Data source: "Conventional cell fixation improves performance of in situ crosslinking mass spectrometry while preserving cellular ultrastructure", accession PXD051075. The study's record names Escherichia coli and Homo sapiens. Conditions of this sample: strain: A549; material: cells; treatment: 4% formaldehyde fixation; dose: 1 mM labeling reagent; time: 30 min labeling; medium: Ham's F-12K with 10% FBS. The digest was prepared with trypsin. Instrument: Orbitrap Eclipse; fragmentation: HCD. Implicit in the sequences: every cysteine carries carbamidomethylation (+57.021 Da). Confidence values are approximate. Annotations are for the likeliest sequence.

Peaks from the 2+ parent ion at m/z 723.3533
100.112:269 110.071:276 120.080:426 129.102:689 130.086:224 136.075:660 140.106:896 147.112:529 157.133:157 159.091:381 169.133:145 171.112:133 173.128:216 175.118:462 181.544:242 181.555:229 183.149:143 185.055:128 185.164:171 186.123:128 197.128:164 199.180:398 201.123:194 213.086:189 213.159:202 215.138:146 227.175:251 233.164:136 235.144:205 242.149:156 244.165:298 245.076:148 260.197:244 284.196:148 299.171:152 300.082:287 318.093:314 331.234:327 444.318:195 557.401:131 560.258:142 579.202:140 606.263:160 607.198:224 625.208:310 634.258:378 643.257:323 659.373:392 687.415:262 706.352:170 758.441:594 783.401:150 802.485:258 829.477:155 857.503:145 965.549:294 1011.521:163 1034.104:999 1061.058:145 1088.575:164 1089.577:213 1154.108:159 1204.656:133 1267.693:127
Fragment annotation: 129.102 = y1-H2O+ | 130.086 = y1-NH3+ | 136.075 = Y immonium | 147.112 = y1+ | 185.055 = b2-H2O+ | 300.082 = b3-H2O+ | 318.093 = b3+ | 331.234 = y2+ | 444.318 = y3+ | 557.401 = y4+ | 802.485 = y6+ | 965.549 = y7+
Peptide call: DSDYYNMLLK[+56.0262]K, probability 90%
Modified residues: propionylation on K10
Calculated mass: 1444.6908 Da
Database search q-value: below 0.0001
Observed mass: 1444.692 Da
Stretches of unproven order: D1-D3, N6-M7